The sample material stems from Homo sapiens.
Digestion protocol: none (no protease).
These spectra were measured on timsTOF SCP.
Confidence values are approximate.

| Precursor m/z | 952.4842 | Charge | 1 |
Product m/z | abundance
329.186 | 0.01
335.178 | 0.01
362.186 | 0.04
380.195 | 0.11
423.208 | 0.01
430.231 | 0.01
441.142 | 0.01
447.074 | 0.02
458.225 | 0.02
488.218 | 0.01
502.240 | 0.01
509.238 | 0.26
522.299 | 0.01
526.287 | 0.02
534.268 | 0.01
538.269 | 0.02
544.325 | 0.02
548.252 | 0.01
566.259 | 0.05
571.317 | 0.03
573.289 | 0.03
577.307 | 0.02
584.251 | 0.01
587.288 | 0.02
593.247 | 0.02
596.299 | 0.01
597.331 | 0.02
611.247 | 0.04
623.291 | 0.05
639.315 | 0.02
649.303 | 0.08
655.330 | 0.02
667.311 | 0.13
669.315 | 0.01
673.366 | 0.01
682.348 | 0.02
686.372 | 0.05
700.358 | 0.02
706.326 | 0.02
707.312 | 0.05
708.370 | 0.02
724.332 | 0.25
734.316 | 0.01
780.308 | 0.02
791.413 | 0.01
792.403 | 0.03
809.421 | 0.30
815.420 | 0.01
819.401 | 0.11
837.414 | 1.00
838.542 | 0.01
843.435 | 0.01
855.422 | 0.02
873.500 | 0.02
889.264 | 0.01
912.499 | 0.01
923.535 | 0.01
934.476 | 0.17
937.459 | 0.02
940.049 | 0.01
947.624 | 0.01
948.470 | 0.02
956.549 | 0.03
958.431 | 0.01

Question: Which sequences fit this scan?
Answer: {"HEIEGTGLP": "very strong, 99%"}

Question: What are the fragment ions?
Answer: 329.186: int. GTGL, 380.195: b3, 509.238: b4, 538.269: a5, 548.252: b5-H2O, 566.259: b5, 573.289: y6, 639.315: a6, 649.303: b6-H2O, 667.311: b6, 686.372: y7, 706.326: b7-H2O, 724.332: b7, 809.421: a8, 815.420: y8, 819.401: b8-H2O, 837.414: b8, 934.476: p-H2O